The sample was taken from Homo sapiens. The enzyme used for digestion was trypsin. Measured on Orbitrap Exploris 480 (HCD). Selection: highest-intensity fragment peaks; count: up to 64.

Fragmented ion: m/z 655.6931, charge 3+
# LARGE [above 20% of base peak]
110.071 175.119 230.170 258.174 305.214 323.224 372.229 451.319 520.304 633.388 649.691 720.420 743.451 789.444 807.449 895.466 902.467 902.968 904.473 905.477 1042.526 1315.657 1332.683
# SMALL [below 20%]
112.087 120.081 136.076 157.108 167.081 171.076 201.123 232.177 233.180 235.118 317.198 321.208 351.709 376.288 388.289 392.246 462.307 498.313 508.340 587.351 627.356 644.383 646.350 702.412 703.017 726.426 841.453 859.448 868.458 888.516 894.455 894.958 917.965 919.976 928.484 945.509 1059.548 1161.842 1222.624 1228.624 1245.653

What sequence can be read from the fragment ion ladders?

The precursor appears at m/z 655.6931 with charge 3+; its neutral mass is 1964.057 Da.

From the C-terminus, the y series, with water plus one proton (19.018) as its origin:
y1 175.119: +156.101 = R
y? 644.383: +469.264 = unidentified residues
y? 743.451: +99.068 = V
y? 945.509: +202.058 = a gap consistent with A + M, or D + S
y? 1059.548: +114.039 = N
y? 1245.653: +186.105 = a gap consistent with S + V
y? 1332.683: +87.030 = S
Gap between the last y ion and the whole peptide (MH+): 632.38 = unidentified residues

b series, reading in from the N-terminus, initial value a proton (1.007):
b1 392.246: +391.239 = S with the terminal +304.21
b2 520.304: +128.058 = Q
b3 633.388: +113.084 = L/I
b4 720.420: +87.032 = S
b5 807.449: +87.029 = S
b? 1222.624: +415.175 = unidentified residues

The complement of y 1059.548 lies 99.08 from b 807.449: V

What the steps support is (+304.21)-SQLSSVN[202.058 Da]V[469.264 Da]R; they leave the rest open. L = Leu or Ile.

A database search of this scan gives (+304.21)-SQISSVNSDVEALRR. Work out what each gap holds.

SD accounts for the 202.058 gap (calc. 202.059).
EALR accounts for the 469.264 gap (calc. 469.265).
Peptide mass: 1964.061 Da (calculated).

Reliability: almost certain, 99%
What each peak is: [(112.087, "imm R-NH3"), (157.108, "y1-H2O"), (175.119, "y1"), (201.123, "internal IS"), (258.174, "y4²⁺"), (305.214, "cleaved tag"), (372.229, "y6²⁺"), (392.246, "b1"), (498.313, "y4-NH3"), (520.304, "b2"), (627.356, "y5-NH3"), (633.388, "b3"), (644.383, "y5"), (649.691, "p-H2O³⁺"), (702.412, "b4-H2O"), (720.420, "b4"), (726.426, "y6-NH3"), (743.451, "y6"), (789.444, "b5-H2O"), (807.449, "b5"), (841.453, "y7-NH3"), (888.516, "b6-H2O"), (928.484, "y8-NH3"), (945.509, "y8"), (1042.526, "y9-NH3"), (1059.548, "y9"), (1222.624, "b9"), (1228.624, "y11-NH3"), (1245.653, "y11"), (1315.657, "y12-NH3"), (1332.683, "y12")]